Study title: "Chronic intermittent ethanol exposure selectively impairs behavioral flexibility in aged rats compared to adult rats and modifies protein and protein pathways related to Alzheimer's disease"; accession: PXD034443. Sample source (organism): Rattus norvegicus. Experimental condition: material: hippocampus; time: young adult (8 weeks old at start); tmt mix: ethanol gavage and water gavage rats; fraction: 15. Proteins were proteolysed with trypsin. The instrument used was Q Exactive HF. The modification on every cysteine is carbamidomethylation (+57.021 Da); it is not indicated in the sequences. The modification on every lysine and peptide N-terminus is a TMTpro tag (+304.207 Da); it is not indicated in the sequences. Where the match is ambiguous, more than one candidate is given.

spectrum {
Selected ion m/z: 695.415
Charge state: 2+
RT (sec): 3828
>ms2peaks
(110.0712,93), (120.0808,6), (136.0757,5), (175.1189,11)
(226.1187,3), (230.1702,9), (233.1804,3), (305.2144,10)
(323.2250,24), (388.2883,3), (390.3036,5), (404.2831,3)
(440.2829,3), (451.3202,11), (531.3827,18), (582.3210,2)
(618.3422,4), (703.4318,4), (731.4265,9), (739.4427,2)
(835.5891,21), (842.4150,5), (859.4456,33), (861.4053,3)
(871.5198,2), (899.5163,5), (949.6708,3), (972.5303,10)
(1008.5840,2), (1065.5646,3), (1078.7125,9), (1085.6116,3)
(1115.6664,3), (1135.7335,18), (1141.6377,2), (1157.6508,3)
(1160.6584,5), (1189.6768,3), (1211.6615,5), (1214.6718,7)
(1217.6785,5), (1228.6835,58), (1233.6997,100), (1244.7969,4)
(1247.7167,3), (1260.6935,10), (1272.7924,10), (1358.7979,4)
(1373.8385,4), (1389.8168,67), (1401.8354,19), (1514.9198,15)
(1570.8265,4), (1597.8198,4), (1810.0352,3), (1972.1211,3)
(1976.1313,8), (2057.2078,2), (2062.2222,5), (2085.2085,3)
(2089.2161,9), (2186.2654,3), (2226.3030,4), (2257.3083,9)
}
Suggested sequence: LIPQAGTVMR
Estimated probability: 90%
PTMs: only the fixed ones
Chemical formula: C55[13C]7H109N15[15N]2O16S
Theoretical neutral mass: 1388.8134 Da
Share of listed intensity explained: 22%
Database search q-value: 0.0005
Residues the ladder does not order: P3-M9
Fragment ions: 175.1189 y1+; 305.2144 intact tag; 390.3036 a1+; 531.3827 b2+; 842.4150 y8-NH3+; 859.4456 y8+; 972.5303 y9+; 1389.8168 p+